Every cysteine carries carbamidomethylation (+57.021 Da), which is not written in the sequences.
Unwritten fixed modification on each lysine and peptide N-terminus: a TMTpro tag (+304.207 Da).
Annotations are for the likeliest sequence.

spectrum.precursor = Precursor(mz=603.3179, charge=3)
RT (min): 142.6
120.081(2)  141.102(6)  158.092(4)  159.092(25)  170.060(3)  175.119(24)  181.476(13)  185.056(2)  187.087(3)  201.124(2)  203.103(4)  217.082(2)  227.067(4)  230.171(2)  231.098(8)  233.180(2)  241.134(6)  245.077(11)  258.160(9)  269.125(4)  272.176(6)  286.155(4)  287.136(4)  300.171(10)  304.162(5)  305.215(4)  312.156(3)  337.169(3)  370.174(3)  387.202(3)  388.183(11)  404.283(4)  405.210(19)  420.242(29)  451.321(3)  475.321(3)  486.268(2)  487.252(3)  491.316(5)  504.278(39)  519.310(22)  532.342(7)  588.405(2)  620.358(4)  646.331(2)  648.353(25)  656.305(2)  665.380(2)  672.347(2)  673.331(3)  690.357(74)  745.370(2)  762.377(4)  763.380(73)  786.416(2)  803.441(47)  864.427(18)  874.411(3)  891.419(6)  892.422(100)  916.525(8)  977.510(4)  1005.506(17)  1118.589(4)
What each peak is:
- 175.119: y1 +R
- 304.162: y2 +E
- 405.210: y3 +T
- 504.278: y4 +V
- 690.357: y5 +W
- 803.441: y6 +L
- 916.525: y7 +I
- 420.242: b1 +D
- 519.310: b2 +V
- 648.353: b3 +E
- 763.380: b4 +D
- 892.422: b5 +E
- 1005.506: b6 +I
- 1118.589: b7 +L
- 158.092: y1-17
- 287.136: y2-17
- 387.202: y3-18
- 388.183: y3-17
- 486.268: y4-18
- 487.252: y4-17
- 672.347: y5-18
- 673.331: y5-17
- 337.169: y5-17^2
- 786.416: y6-17
- 745.370: b4-18
- 874.411: b5-18
- 491.316: a2
- 620.358: a3
- 864.427: a5
- 977.510: a6
- 201.124: int(VT)
- 203.103: int(TE-28)
- 217.082: int(ED-28)
- 227.067: int(ED-18)
- 231.098: int(TE)
- 245.077: int(ED)
- 258.160: int(WV-28)
- 272.176: int(LW-28)
- 286.155: int(WV)
- 300.171: int(LW)
- 159.092: Imm-W
- 305.215: whole tag
Shortlist:
1) DVEDEILWVTER | almost certain
PTMs: only the fixed ones
Formula: C74[13C]7H127N17[15N]2O27
Calculated mass: 1806.9324 Da
Error: -0.3 ppm
Matched intensity: 88%
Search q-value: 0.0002
Precursor neutral mass: 1806.932 Da

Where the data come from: The study's record names Homo sapiens and Mus musculus. Digestion was done with trypsin. Instrument = Orbitrap Eclipse; fragmentation = HCD.